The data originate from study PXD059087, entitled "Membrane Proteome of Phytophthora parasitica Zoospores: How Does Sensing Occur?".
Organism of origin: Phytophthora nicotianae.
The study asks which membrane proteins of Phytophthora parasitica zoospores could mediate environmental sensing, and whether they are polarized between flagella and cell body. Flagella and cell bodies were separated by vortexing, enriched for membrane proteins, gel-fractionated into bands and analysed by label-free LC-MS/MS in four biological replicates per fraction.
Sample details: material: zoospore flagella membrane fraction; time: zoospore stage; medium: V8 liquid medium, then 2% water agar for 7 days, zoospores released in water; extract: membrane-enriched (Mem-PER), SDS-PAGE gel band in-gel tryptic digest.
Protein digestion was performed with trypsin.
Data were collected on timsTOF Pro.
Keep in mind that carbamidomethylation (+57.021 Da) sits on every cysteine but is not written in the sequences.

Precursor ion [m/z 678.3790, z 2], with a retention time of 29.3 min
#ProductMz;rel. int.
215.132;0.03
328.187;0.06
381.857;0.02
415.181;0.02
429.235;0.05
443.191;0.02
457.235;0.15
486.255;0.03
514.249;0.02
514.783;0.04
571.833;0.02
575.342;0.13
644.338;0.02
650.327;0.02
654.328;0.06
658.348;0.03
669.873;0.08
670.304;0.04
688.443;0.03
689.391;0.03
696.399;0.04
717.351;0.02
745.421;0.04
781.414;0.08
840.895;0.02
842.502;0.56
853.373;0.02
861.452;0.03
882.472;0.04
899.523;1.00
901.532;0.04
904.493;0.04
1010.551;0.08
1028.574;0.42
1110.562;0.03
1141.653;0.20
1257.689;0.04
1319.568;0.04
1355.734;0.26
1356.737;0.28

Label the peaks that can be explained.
{"575.34": "y5", "842.50": "y8 +PGI", "899.52": "y9 +G", "1028.57": "y10 +E", "514.78": "y10(2+)", "1141.65": "y11 +L", "328.19": "b3 +VN[Deamidated]L", "457.24": "b4 +E", "514.25": "b5 +G", "781.41": "b8 +PGI", "882.47": "b9 +T", "1110.56": "b11 +EV", "1010.55": "y10-H2O", "650.33": "b7-H2O", "429.24": "a4", "486.26": "a5", "669.87": "precursor-NH3(2+)", "415.18": "N[Deamidated]LEG internal"}

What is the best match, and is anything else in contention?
{"VN[Deamidated]LEGPGITEVVK": "good, 95%"}

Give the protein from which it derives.
Succinate dehydrogenase [ubiquinone] cytochrome b small subunit (L914_20170, W2FR10), residues 137 to 149 (shared; other genes: 2).

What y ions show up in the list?
y5, y8, y9, y10 and y11.